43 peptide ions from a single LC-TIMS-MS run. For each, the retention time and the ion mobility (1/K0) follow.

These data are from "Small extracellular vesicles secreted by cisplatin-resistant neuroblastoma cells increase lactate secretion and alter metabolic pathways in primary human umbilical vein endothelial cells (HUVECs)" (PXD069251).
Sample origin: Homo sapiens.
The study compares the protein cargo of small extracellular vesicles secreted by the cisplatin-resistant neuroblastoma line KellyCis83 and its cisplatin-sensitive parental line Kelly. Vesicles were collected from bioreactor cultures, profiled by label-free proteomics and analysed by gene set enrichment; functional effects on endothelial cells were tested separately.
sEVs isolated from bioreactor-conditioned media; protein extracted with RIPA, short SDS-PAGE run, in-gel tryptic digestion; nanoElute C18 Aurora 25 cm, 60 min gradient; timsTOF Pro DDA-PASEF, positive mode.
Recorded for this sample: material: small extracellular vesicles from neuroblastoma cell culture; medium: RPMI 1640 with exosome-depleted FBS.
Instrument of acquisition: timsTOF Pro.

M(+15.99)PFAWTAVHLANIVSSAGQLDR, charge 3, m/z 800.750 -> 1/K0 1.057, RT 50.9 min
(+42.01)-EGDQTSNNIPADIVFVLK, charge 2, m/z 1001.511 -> 1/K0 1.173, RT 54.4 min
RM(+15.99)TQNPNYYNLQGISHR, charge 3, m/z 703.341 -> 1/K0 0.936, RT 18.7 min
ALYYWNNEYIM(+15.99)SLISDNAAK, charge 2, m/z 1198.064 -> 1/K0 1.258, RT 52.1 min
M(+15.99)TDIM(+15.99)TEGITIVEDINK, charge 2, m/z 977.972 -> 1/K0 1.153, RT 43.0 min
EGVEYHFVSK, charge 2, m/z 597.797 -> 1/K0 0.897, RT 18.1 min
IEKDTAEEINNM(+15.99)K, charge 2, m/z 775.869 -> 1/K0 1.010, RT 10.6 min
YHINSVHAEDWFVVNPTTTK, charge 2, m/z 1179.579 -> 1/K0 1.241, RT 34.4 min
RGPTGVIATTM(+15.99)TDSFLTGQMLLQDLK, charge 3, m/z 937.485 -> 1/K0 1.166, RT 51.7 min
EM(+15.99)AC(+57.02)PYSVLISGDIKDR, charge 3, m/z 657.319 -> 1/K0 0.958, RT 33.6 min
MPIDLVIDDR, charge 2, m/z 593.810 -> 1/K0 0.896, RT 39.6 min
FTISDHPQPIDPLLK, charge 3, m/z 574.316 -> 1/K0 0.936, RT 37.1 min
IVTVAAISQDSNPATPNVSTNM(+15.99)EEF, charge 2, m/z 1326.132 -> 1/K0 1.292, RT 42.8 min
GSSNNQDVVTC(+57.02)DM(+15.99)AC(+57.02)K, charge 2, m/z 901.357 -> 1/K0 1.058, RT 12.1 min
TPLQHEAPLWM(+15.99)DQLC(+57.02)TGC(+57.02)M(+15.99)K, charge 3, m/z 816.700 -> 1/K0 0.924, RT 31.0 min
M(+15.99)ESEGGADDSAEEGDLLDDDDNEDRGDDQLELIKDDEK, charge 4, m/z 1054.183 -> 1/K0 1.080, RT 34.1 min
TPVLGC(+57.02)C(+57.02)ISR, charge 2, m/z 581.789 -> 1/K0 0.890, RT 21.9 min
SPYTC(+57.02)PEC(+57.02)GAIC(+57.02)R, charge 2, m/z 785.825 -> 1/K0 1.022, RT 19.6 min
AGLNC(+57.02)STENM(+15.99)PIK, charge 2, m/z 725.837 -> 1/K0 0.983, RT 15.5 min
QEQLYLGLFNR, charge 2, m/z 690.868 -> 1/K0 0.995, RT 42.6 min
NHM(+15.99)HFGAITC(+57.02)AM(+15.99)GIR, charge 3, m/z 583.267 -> 1/K0 0.816, RT 16.9 min
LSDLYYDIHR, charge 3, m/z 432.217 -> 1/K0 0.760, RT 25.3 min
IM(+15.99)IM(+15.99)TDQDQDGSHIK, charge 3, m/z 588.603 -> 1/K0 0.830, RT 15.7 min
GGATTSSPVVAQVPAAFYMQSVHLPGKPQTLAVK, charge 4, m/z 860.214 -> 1/K0 1.085, RT 43.5 min
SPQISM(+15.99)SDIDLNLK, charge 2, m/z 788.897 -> 1/K0 1.045, RT 32.9 min
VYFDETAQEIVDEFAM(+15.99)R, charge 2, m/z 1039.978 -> 1/K0 1.176, RT 54.4 min
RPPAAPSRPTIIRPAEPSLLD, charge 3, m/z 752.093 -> 1/K0 0.929, RT 29.0 min
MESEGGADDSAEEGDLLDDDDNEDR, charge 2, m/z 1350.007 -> 1/K0 1.241, RT 27.9 min
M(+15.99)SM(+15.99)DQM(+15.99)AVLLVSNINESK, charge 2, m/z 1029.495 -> 1/K0 1.181, RT 33.3 min
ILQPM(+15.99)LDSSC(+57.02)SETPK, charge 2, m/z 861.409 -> 1/K0 1.090, RT 24.0 min
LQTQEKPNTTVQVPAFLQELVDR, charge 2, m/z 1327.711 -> 1/K0 1.366, RT 50.9 min
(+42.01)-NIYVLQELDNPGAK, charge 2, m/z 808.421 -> 1/K0 1.051, RT 48.5 min
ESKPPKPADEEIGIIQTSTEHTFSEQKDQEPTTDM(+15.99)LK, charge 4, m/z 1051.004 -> 1/K0 1.126, RT 30.9 min
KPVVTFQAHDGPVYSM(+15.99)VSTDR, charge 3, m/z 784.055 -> 1/K0 0.911, RT 23.5 min
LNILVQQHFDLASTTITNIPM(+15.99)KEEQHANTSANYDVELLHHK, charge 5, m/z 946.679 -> 1/K0 1.121, RT 39.0 min
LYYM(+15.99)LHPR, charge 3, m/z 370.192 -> 1/K0 0.714, RT 17.8 min
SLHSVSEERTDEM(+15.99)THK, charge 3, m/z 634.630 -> 1/K0 0.861, RT 7.9 min
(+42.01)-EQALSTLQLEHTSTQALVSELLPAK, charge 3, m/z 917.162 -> 1/K0 1.141, RT 53.8 min
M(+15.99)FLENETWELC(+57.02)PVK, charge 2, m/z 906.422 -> 1/K0 1.112, RT 41.6 min
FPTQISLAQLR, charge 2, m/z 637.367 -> 1/K0 0.951, RT 39.0 min
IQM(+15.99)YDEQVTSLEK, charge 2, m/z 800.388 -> 1/K0 1.069, RT 24.7 min
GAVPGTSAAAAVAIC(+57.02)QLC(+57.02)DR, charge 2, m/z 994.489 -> 1/K0 1.307, RT 37.6 min
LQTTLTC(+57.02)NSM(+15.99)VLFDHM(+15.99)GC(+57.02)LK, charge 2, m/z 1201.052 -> 1/K0 1.262, RT 32.9 min